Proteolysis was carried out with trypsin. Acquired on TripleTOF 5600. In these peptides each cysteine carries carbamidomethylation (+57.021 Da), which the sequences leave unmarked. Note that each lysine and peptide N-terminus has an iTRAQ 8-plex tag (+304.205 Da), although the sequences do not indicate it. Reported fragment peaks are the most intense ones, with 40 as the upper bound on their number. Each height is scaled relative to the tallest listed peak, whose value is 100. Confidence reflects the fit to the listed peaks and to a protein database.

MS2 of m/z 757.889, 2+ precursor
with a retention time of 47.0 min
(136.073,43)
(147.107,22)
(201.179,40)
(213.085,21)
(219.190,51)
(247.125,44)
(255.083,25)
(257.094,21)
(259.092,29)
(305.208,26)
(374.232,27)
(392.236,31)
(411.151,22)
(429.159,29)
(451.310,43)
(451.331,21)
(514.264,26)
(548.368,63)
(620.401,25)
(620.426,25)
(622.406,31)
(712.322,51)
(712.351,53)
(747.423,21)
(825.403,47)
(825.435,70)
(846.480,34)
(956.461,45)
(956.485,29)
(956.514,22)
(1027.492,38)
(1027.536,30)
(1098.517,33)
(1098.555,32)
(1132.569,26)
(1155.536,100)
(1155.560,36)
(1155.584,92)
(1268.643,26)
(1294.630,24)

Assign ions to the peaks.
mz,ion
136.073,imm(Y)
247.125,y2
712.351,b3
825.435,b4
956.461,b5
1027.492,b6
1098.555,b7
1155.560,b8
1268.643,b9

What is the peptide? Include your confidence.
{"YEDLMAAGIID": "99%"}

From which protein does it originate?
RuBisCO large subunit-binding protein subunit beta (Ahy_A07g036958, A0A445CHG7), residues 544 to 554; number of other genes with the same peptide: 3.

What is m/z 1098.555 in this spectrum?
For m/z 1098.555, the assignment is b7: the first 7 residues (YEDLMAA), charge 1+.

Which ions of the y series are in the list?
y2.